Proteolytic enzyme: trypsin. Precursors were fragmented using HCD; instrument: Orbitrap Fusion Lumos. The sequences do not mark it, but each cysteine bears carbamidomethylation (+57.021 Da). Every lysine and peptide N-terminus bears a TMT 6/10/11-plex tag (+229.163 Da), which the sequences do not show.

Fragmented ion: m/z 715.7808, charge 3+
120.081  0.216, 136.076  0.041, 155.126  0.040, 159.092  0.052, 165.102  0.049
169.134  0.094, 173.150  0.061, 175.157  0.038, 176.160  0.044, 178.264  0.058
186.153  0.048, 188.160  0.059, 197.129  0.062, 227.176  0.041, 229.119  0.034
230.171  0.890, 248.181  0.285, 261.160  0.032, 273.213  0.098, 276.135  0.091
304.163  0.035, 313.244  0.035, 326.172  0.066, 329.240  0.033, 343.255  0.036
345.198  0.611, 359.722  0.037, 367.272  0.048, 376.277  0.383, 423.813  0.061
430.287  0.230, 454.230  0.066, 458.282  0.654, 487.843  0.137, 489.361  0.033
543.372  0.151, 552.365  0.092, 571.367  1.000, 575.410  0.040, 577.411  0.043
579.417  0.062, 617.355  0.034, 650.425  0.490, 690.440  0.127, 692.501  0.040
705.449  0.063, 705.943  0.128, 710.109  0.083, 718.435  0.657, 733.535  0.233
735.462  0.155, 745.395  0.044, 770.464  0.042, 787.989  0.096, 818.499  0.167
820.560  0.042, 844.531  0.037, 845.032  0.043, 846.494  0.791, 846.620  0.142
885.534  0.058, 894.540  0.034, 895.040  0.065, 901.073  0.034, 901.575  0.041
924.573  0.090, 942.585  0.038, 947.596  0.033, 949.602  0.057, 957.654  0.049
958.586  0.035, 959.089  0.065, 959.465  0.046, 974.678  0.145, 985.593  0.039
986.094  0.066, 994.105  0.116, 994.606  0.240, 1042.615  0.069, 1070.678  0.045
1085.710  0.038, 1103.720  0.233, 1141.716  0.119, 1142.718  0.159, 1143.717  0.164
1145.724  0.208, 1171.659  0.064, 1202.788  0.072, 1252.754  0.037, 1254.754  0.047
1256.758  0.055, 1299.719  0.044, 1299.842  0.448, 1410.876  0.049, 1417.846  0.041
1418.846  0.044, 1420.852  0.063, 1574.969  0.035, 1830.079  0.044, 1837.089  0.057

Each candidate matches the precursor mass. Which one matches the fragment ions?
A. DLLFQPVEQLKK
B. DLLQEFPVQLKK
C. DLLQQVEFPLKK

A; DLLFQPVEQLKK. Matched ions (b and y): 25 for A, 17 for B and 14 for C.

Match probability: 99%
Peak identities: 571.367 is b3, 230.171 is cleaved tag, 846.494 is b5, 718.435 is b4, 458.282 is b2, 345.198 is b1, 650.425 is y7^2, 1299.842 is y7, 376.277 is y1, 733.535 is y2, 1103.720 is y5, 430.287 is a2, 120.081 is F immonium, 818.499 is a5, 543.372 is a3, 974.678 is y4, 846.620 is y3, 487.843 is y4^2, 705.943 is y8-NH3^2, 690.440 is a4, 787.989 is y9^2, 169.134 is int. PV-CO, 552.365 is y5^2, 276.135 is int. FQ, 924.573 is int. PVEQLK, 710.109 is parent-NH3^3, 1202.788 is y6, 1042.615 is b7, 454.230 is int. QPVE, 326.172 is int. PVE, 1171.659 is b8, 705.449 is y8-H2O^2, 197.129 is int. PV, 423.813 is y3^2, 885.534 is b11^2, 957.654 is y4-NH3, 1410.876 is y8-NH3, 367.272 is y2^2, 1299.719 is b9, 845.032 is y10^2 13C, 901.575 is y11^2 13C, 227.176 is int. LL, 1085.710 is y5-H2O, 844.531 is y10^2, 1574.969 is y9, 901.073 is y11^2, 229.119 is int. VE, 261.160 is int. LF